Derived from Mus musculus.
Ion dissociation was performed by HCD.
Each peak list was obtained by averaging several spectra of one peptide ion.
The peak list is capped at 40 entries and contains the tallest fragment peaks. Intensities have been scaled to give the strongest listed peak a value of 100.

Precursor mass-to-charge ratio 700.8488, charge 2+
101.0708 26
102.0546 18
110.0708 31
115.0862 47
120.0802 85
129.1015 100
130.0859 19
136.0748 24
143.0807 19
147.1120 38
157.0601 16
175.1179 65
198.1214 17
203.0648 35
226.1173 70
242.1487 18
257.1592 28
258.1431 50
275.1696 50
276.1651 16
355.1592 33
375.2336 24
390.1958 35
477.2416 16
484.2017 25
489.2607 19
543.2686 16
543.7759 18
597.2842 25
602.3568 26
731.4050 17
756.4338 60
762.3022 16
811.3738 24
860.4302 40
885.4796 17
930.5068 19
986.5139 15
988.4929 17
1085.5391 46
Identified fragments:
101.07: imm Q
102.05: imm E
129.10: y1-18
130.09: y1-17
147.11: y1
203.06: b2
257.16: y2-18
258.14: y2-17
275.17: y2
355.16: internal-PQE
390.20: y3
484.20: internal-PQEE
489.26: y4
543.27: y9^2+
543.78: y9^2+ 13C
597.28: internal-PQEEL
860.43: y7
988.49: y8
1085.54: y9
Candidates, best first: {"SDLPQEELVDQK": "99%"}
Share of listed intensity explained: 50%
Backbone bonds with an ion: 8 of 11
Taxon: Mus musculus